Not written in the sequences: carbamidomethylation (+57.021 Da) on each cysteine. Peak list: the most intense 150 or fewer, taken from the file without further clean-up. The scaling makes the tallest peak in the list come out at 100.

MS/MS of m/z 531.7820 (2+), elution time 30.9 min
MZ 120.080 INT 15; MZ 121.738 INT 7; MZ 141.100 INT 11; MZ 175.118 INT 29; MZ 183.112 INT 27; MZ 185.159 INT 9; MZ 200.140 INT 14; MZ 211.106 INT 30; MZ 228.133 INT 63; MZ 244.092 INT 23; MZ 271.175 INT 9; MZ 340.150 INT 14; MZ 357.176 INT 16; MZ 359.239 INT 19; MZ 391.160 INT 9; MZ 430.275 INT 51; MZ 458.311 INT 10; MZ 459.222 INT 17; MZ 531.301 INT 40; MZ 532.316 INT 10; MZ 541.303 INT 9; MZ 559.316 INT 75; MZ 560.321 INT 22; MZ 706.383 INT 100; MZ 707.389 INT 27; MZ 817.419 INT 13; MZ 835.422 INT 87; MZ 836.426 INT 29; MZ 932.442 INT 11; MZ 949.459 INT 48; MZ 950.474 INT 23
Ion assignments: imm F 120.080, y_1 175.118, a_2 200.140, b_2-17 211.106, b_2 228.133, int. NE 244.092, y_2-17 271.175, b_3-17 340.150, b_3 357.176, y_3 359.239, int. NEF 391.160, y_4 430.275, y_5-18 541.303, y_5 559.316, y_5 13C 560.321, y_6 706.383, y_6 13C 707.389, y_7-18 817.419, y_7 835.422, y_7 13C 836.426, y_8-17 932.442, y_8 949.459
Putative peptide: LNEFEAAIR
P(correct): 0.99
Modifications: none
Chemical formula: C47H75N13O15
Error: -1.0 ppm
Share of listed intensity explained: 82%
Bonds covered: 7 of 8
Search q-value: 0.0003
Measured neutral mass: 1061.549 Da
Residues the ladder does not order: A7-I8

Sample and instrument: The proteins were cleaved with trypsin. Run on Orbitrap Exploris 480, fragmented with HCD.